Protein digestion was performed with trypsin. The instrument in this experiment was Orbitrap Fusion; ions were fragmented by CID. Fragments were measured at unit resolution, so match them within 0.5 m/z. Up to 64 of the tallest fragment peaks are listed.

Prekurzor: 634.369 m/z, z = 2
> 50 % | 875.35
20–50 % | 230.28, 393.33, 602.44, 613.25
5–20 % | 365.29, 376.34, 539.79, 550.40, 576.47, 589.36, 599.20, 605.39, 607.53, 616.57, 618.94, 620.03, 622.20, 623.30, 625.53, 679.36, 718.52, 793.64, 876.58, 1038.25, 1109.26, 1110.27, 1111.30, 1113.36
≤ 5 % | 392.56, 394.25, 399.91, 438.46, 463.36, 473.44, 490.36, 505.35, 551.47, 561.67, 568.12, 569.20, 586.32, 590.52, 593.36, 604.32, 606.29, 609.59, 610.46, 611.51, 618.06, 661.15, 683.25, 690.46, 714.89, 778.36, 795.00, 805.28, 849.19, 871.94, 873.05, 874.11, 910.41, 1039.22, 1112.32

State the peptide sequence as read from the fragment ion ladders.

The uncharged mass of the precursor at m/z 634.369 (2+) is 1266.723 Da.

y series | from C-terminus | start H2O + H+ (19.018):
y1 376.34: +357.32 = K(+229.16)
y2 463.36: +87.02 = S
y3 550.40: +87.04 = S
y4 679.36: +128.96 = E
y6 875.35: +195.99 = possibly P + V (order not shown)
From the final y ion to the whole peptide (MH+): 392.38 = Y with the terminal +229.16

From the N-terminus, the b series, with one proton (1.007) as its origin:
b1 393.33: +392.32 = Y with the terminal +229.16
b2 490.36: +97.03 = P
b3 589.36: +99.00 = V
b4 718.52: +129.16 = E
Spacing between the final b ion and MH+ minus water: 531.20 = an unread stretch

Sequence matched: [+229.1629]-YPVESSK[+229.1629] (theoretical mass 1266.723 Da).

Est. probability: 0.99
Fragment assignments:
y6	875.35
b1	393.33
a1	365.29
y3	550.40
p-H2O++	625.53
b4	718.52
y4	679.36
y1	376.34
b3	589.36
y2	463.36
b1 isotope	394.25
b3 isotope	590.52
b2	490.36
y3 isotope	551.47
a4	690.46